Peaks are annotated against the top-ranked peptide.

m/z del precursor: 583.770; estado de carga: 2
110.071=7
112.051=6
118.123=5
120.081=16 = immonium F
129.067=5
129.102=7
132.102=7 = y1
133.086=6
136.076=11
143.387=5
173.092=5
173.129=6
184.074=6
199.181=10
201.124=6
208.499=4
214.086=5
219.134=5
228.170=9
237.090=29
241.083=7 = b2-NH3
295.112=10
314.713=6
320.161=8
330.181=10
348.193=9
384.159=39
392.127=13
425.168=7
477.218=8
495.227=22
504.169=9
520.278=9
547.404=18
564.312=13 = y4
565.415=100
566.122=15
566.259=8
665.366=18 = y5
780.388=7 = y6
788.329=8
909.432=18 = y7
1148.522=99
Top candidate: QEEDTFREL (prob. 0.90)
Modifications: none; Molecular formula: C49H75N13O20; Calculated monoisotopic mass: 1165.5251 Da; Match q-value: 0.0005; Source protein: ATPase family AAA domain-containing protein 2 (ATAD2, Q6PL18); Location: 981-989; Protein's organism: Homo sapiens; Residues whose order the peaks leave open: Q1-E2, F6-E8

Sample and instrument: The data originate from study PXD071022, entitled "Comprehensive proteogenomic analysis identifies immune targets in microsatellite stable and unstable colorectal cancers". Source organism: Homo sapiens. Conditions of this sample: material: primary tumor tissue (colon); clinical group: colorectal adenocarcinoma; extract: HLA class I peptides (W6/32 immunoprecipitation). Take into account that no protease digestion was applied to these peptides. Analysis was carried out on Orbitrap Ascend.